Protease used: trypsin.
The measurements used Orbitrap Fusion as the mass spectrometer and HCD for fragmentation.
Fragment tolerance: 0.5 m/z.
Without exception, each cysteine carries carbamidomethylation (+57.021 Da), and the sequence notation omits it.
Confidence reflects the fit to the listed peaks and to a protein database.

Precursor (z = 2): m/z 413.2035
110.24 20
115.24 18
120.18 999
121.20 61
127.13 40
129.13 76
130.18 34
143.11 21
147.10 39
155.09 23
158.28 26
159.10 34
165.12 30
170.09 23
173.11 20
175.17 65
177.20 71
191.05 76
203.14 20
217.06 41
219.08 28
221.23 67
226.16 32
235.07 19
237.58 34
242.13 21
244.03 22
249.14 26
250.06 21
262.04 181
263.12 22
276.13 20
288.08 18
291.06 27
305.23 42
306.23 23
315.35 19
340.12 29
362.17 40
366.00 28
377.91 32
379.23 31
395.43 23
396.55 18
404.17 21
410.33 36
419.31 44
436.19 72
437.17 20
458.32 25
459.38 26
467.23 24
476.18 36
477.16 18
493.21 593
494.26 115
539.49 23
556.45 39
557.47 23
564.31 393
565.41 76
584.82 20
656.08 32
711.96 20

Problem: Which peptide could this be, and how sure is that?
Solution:
1) GGFAGGGFR (confidence 99%)

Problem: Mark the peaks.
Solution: 120.18: imm(F), 175.17: y1, 244.03: b3-H2O, 262.04: b3, 379.23: y3, 436.19: y4, 437.17: y4 M+1, 493.21: y5, 494.26: y5 M+1, 564.31: y6, 565.41: y6 M+1